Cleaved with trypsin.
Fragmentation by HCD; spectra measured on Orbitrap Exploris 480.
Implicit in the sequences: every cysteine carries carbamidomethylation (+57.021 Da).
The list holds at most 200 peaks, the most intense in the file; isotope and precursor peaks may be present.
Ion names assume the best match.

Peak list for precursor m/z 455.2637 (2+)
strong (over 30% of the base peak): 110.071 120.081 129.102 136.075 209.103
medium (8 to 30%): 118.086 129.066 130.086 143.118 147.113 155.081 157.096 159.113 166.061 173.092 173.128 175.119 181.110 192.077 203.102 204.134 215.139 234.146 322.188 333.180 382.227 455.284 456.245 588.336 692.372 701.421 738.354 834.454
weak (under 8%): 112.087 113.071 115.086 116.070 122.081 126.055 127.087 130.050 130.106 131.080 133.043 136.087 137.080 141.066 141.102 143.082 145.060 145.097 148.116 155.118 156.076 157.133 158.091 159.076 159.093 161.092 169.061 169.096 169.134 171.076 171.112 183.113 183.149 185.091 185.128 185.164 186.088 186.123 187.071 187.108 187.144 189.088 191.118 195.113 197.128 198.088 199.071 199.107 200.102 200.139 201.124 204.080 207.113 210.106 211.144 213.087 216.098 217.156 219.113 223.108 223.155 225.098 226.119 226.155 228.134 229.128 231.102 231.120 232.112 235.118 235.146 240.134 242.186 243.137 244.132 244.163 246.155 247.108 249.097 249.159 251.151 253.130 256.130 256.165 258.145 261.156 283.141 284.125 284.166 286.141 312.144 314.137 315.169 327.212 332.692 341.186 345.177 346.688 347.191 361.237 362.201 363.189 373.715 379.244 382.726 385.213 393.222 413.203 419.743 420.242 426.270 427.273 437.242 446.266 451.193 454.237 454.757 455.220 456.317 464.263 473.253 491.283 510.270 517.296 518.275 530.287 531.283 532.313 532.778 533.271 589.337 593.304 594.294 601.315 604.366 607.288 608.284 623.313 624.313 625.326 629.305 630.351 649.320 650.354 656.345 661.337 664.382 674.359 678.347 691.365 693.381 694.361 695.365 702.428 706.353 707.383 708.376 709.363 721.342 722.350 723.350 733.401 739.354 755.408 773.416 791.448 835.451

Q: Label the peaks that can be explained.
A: 110.071 -> imm(H), 129.102 -> y1-H2O, 130.086 -> y1-NH3, 130.106 -> y1-H2O isotope, 147.113 -> y1, 148.116 -> y1 isotope, 181.110 -> a2, 186.123 -> y2-H2O, 187.108 -> y2-NH3, 204.134 -> y2, 209.103 -> b2, 210.106 -> b2 isotope, 256.165 -> int LAA, 315.169 -> y3-H2O, 322.188 -> b3, 333.180 -> y3, 393.222 -> b4, 419.743 -> y8++, 420.242 -> y8++ isotope, 446.266 -> y4, 464.263 -> b5, 517.296 -> y5, 588.336 -> y6, 589.337 -> y6 isotope, 701.421 -> y7, 702.428 -> y7 isotope

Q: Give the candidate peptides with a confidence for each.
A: AHLAAIEGK
P(correct): 99%

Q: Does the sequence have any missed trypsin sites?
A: No missed sites.

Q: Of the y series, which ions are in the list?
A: y1, y2, y3, y4, y5, y6, y7 and y8.